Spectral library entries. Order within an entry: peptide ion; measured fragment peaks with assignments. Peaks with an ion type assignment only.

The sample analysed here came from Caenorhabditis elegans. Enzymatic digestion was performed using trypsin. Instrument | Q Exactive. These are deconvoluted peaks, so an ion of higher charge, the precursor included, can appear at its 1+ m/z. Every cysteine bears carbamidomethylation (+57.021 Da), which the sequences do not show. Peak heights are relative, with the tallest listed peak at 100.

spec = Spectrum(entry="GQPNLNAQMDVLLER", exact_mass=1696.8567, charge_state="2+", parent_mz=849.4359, mz=np.array([212.102, 1188.609, 1512.786, 1074.557, 1003.524, 325.186, 744.425, 186.087, 875.471, 175.119, 510.263, 1301.688, 417.249, 629.395, 169.060, 304.160]), RelativeIntensity=np.array([100, 88, 82, 61, 44, 33, 14, 14, 13, 12, 11, 11, 10, 10, 9, 9]), assignment=["internal PN", "y10", "y13", "y9", "y8", "internal PNL", "y6", "b2", "y7", "y1", "b5", "y11", "y3", "y5", "b2-NH3", "y2"])
Confidence: confident

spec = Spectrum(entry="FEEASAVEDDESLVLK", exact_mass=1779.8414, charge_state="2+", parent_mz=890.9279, mz=np.array([277.118, 1047.522, 249.122, 1304.653, 300.156, 406.161, 260.197, 147.112, 546.216, 359.266, 918.471, 242.187]), RelativeIntensity=np.array([100, 96, 87, 79, 66, 55, 14, 10, 9, 9, 8, 6]), assignment=["b2", "y9", "a2", "y12", "internal AVE", "b3", "y2", "y1", "b5-H2O", "y3", "y8", "y2-H2O"])
Confidence: confident

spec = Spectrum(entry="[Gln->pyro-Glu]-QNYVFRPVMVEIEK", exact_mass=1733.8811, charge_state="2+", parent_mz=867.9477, mz=np.array([1734.886, 1346.665, 276.156, 258.145, 1588.768, 147.112, 1217.623, 1118.543, 389.239, 389.143, 987.493, 488.212]), RelativeIntensity=np.array([100, 25, 11, 10, 9, 6, 4, 4, 3, 3, 2, 2]), assignment=["parent", "b11", "y2", "y2-H2O", "b13", "y1", "b10", "b9", "y3", "b3", "b8", "b4"])
Confidence: confident